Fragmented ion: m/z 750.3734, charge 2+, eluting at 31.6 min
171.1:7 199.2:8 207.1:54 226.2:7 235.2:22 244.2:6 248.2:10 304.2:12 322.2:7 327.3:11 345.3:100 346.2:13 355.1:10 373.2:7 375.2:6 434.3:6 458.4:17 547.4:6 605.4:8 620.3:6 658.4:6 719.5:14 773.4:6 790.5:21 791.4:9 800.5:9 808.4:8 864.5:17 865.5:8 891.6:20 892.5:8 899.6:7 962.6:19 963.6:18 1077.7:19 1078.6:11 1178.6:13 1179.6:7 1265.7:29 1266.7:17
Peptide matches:
#1 AYSTDATANFIPTK (0.99)
PTMs: none | Calculated monoisotopic mass: 1498.7304 Da | Mass error: +1.2 ppm | Matched intensity: 74% | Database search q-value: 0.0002 | Order not shown by the fragments: A1-Y2, T13-K14
Fragment assignments:
171.1 7 ?
199.2 8 ?
207.1 54 a2
226.2 7 ?
235.2 22 b2
244.2 6 ?
248.2 10 y2
304.2 12 b3-18
322.2 7 b3
327.3 11 y3-18
345.3 100 y3
346.2 13 ?
355.1 10 ?
373.2 7 ?
375.2 6 ?
434.3 6 ?
458.4 17 y4
547.4 6 ?
605.4 8 y5
620.3 6 ?
658.4 6 ?
719.5 14 y6
773.4 6 y7-17
790.5 21 y7
791.4 9 y7 isotope
800.5 9 ?
808.4 8 ?
864.5 17 ?
865.5 8 ?
891.6 20 y8
892.5 8 y8 isotope
899.6 7 ?
962.6 19 y9
963.6 18 ?
1077.7 19 y10
1078.6 11 y10 isotope
1178.6 13 y11
1179.6 7 y11 isotope
1265.7 29 y12
1266.7 17 y12 isotope

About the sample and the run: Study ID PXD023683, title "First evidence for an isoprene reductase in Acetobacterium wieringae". Recorded for this sample: organism: enrichment culture (Acetobacterium wieringae and Comamonas sp.); material: cells; medium: H2/bicarbonate minimal medium; treatment: no isoprene; time: 10 days. Protease used: trypsin. Instrument used: Orbitrap Fusion Lumos. Fragmentation used: HCD. Fragment masses are of low resolution, good to about 0.5 m/z.